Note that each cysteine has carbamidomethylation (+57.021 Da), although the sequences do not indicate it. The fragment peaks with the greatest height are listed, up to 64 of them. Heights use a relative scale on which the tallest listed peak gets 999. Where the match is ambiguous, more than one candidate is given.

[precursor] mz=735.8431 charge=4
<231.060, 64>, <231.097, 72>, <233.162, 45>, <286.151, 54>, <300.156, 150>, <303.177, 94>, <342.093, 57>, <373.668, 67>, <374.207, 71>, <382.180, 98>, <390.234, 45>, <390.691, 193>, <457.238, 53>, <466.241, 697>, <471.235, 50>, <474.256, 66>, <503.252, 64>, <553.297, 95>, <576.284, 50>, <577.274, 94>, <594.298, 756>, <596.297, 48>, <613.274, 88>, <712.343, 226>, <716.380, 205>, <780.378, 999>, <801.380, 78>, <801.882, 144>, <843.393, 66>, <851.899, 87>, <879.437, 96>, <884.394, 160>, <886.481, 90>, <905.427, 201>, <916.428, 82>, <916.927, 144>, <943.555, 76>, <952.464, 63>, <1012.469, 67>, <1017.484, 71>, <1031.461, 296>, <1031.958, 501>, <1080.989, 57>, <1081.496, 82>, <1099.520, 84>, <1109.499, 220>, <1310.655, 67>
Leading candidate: FVDHNVGDSKPIYETEN(deam)DVWQYQR (prob. 0.95)
Modifications: deamidation on N17
Monoisotopic mass: 2939.3362 Da
Mass error: +2.4 ppm
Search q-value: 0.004
Source protein: Chitin-binding type-2 domain-containing protein (NEZAVI_LOCUS14211, A0A9P0MT52)
Protein positions: 239-262
Species: Nezara viridula
Neutral mass: 2939.343 Da
Residues the ladder does not order: F1-N5, G7-D8, S9-K10, P11-E14, N17-D18, Q23-R24
Assigned peaks:
780.378  y5
594.298  y4
466.241  y3
1031.958  b18 2+ M+1
1031.461  b18 2+
712.343  b6
1109.499  y8
390.691  y5 2+
884.394  b8
916.927  b16 2+ M+1
801.882  b14 2+ M+1
382.180  y5-NH3 2+
879.437  y6
577.274  y4-NH3
303.177  y2
613.274  b5
851.899  b15 2+
1099.520  b10
1081.496  b10-H2O
916.428  b16 2+
801.380  b14 2+
231.097  internal ET
374.207  internal PIY
843.393  b15-NH3 2+
503.252  internal PIYE
231.060  internal N(deam)D
1080.989  b19 2+
286.151  y2-NH3
576.284  y4-H2O

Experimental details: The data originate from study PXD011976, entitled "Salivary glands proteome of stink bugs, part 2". Origin (species): Nezara viridula. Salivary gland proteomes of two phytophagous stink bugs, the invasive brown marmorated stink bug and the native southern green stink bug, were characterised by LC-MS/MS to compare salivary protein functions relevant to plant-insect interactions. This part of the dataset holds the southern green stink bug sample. Digested with trypsin. Analysis was carried out on Q Exactive Plus.